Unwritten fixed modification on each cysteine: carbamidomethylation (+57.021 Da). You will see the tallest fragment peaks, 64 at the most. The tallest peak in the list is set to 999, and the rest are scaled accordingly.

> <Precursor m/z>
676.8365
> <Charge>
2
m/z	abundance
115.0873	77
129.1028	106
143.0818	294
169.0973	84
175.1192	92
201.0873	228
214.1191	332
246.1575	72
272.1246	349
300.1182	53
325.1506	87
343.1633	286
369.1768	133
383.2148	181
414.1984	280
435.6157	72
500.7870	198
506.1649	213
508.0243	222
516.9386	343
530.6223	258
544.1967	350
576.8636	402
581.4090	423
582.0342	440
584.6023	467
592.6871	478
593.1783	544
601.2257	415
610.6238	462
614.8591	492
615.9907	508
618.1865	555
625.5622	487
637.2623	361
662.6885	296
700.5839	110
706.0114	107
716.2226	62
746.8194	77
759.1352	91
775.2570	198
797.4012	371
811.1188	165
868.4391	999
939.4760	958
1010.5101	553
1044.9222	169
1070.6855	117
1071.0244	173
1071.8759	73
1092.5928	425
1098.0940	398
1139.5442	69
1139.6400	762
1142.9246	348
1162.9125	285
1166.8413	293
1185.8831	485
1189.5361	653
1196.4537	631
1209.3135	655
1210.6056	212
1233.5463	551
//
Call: AAAEAAAQNTAHAR
Assignment confidence: 99%
Lower-ranked matches: none
Modifications: none; Monoisotopic mass: 1351.6593 Da; Precursor error: -0.6 ppm; Cleavages seen: 9 of 13; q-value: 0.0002; Species: Trypanosoma brucei; Order taken from the database: Q8-A11
What each peak is: y1 = 175.1192 | y2 = 246.1575 | y3 = 383.2148 | y7 = 797.4012 | y8 = 868.4391 | y9 = 939.4760 | y10 = 1010.5101 | b2 = 143.0818 | b3 = 214.1191 | b4 = 343.1633 | b5 = 414.1984 | b4-H2O = 325.1506 | a2 = 115.0873 | int(AAE) = 272.1246

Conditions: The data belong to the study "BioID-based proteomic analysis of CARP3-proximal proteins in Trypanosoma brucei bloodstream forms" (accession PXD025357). The material is from Trypanosoma brucei. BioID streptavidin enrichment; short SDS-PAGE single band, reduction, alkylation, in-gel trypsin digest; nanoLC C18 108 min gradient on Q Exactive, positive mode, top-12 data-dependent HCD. Sample details: material: cells; time: bloodstream form. The digest was prepared with trypsin. What were the spectra measured on? Q Exactive. Charge deconvolution was applied to those fragments whose charge was readable.